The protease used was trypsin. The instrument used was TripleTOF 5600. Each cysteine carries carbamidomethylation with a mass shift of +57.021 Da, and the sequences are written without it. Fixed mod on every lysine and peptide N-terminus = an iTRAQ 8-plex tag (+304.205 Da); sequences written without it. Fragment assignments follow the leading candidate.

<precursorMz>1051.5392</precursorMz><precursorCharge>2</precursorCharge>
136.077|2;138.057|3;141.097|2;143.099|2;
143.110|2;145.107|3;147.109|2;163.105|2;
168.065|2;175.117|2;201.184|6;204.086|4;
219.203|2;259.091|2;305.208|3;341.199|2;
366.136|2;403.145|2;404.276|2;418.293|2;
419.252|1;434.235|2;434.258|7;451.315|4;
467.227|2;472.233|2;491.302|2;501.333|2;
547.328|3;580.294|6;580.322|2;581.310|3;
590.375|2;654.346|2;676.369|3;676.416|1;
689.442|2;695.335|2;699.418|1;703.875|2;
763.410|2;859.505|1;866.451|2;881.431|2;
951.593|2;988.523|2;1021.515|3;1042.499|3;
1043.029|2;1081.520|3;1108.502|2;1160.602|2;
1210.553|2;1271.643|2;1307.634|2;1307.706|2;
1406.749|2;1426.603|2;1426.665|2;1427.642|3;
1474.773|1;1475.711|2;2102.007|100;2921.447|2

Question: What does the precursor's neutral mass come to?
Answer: With 1.00728 as the proton mass, (m/z − 1.00728) × 2 = 2101.064 Da.

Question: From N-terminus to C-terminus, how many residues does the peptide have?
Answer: 14 residues long.

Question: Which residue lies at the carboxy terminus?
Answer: R (arginine).

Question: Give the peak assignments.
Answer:
136.08 → Imm-Y
175.12 → y1
434.26 → b1
467.23 → y3
547.33 → b2
676.37 → b3
695.34 → y5
763.41 → b4
881.43 → y6
1021.52 → b6
1042.50 → precursor-H2O²⁺
1081.52 → y8
1210.55 → y9
1426.67 → y11
2102.01 → precursor

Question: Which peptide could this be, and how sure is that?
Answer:
* ELESEESLWDLYER, 0.99

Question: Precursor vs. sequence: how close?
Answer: +22.8 ppm, based on a calculated m/z of 1051.5152.

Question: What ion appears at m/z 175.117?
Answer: The annotation at m/z 175.117 is y1, which stands for the last residue (R), charge 1+.

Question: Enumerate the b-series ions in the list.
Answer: b1, b2, b3, b4 and b6.

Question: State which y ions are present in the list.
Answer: y1, y3, y5, y6, y8, y9 and y11.